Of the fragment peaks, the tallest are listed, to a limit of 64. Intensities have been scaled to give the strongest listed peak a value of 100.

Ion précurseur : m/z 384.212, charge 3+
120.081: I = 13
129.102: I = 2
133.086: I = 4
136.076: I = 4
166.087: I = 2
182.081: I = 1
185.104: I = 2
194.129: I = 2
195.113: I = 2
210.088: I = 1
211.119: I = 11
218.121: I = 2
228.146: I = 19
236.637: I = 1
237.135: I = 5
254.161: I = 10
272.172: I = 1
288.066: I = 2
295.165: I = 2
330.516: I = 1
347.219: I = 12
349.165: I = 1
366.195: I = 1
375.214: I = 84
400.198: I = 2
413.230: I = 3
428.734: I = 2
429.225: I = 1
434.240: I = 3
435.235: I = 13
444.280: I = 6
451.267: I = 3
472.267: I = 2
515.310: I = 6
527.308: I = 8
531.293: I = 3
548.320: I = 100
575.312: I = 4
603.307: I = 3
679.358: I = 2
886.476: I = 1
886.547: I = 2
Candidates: {"ARFPMPRYI": "almost certain, 99%"}
Calculated monoisotopic mass: 1149.6117 Da | Matched intensity: 80% | Bonds covered: 6 of 8 | Taxon: Homo sapiens | Precursor neutral mass: 1149.614 Da
Annotated peaks:
- immonium F, 120.08
- immonium Y, 136.08
- b2-NH3, 211.12
- b2, 228.15
- b4++, 236.64
- internal PR, 254.16
- y2, 295.17
- a3, 347.22
- b3, 375.21
- b7++, 428.73
- y3-NH3, 434.24
- y3, 451.27
- b4, 472.27
- y4-NH3, 531.29
- y4, 548.32
- a5, 575.31
- b5, 603.31
- y5, 679.36

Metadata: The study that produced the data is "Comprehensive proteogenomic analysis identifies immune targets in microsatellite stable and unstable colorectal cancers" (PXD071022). The sample originates from Homo sapiens. Experimental condition: material: primary tumor tissue (large intestine); clinical group: colorectal adenocarcinoma; extract: HLA class I peptides (W6/32 immunoprecipitation). The analysis was done without digesting the sample with a protease. The instrument used was Orbitrap Ascend.